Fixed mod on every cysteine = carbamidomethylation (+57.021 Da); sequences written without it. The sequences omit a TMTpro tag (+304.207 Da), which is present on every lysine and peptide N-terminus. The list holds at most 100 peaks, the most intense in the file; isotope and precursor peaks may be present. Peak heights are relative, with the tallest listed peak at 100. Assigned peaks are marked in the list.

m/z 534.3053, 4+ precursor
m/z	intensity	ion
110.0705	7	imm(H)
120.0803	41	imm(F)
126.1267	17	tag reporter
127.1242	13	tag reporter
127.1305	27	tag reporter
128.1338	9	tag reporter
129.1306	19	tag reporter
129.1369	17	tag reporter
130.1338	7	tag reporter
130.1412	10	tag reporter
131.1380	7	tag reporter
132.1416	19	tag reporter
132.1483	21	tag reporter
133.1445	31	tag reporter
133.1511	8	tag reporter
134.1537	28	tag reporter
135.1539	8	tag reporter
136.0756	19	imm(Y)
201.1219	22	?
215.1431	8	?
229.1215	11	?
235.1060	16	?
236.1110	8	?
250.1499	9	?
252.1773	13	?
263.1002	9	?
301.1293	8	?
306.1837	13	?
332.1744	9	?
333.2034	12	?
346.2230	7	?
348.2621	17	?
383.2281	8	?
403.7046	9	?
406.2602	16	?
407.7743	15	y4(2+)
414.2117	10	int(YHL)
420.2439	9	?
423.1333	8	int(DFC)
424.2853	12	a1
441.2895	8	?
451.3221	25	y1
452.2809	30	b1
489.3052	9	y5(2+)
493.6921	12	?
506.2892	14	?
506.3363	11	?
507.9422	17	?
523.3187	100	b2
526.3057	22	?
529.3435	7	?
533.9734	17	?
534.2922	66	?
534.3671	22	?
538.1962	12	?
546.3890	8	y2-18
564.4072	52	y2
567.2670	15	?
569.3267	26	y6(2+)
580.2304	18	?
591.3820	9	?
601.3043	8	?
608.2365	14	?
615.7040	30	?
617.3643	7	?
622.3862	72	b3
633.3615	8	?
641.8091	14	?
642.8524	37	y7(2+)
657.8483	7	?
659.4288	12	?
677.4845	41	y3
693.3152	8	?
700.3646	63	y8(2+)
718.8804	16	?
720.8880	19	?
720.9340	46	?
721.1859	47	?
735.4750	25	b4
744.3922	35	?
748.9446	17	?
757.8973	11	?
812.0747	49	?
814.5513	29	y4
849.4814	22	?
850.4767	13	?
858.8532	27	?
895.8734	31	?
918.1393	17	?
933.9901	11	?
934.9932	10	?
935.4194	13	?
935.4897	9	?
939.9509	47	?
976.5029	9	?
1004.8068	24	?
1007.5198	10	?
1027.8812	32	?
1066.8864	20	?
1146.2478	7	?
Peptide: FAVLDFCYHLLK
Match confidence: high, 99%
Elemental formula: C90[13C]14H158N18[15N]4O23S; Precursor mass error: -1.0 ppm; Bond coverage: 11 of 11; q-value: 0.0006; Protein's organism: Homo sapiens

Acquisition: Sample organism: Homo sapiens. Conditions of this sample: run type: fraction series; material: spinal cord tissue; extract: high-pH reversed-phase peptide fraction; fraction: 43. Peptides were generated by digestion with trypsin. The peptide ions were fragmented by HCD; the mass spectrometer was Orbitrap Astral.